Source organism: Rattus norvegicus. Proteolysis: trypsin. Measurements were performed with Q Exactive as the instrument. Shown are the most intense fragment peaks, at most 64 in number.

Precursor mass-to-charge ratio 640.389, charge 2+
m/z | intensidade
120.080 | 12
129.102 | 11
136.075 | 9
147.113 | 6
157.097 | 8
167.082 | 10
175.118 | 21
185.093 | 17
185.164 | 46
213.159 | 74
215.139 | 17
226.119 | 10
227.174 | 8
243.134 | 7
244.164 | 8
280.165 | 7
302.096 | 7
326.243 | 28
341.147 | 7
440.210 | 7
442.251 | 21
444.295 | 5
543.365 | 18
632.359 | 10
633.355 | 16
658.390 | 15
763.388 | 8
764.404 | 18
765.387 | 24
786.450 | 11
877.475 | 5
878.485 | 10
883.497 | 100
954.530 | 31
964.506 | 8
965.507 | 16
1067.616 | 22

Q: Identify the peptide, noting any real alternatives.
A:
1. VLLAPQDVVVAR (99%)

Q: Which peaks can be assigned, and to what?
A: 175.118 -> y1, 444.295 -> y4, 543.365 -> y5, 658.390 -> y6, 786.450 -> y7, 883.497 -> y8, 442.251 -> y8 2+, 954.530 -> y9, 1067.616 -> y10, 213.159 -> b2, 326.243 -> b3, 185.164 -> a2, 226.119 -> int(PQ), 227.174 -> int(LL), 341.147 -> int(PQD), 440.210 -> int(PQDV)

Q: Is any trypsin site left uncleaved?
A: None were missed.

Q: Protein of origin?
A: Inactive tyrosine-protein kinase 7 (Ptk7, A0A8I6ALM9), residues 236 to 247.

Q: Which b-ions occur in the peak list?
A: b2 and b3.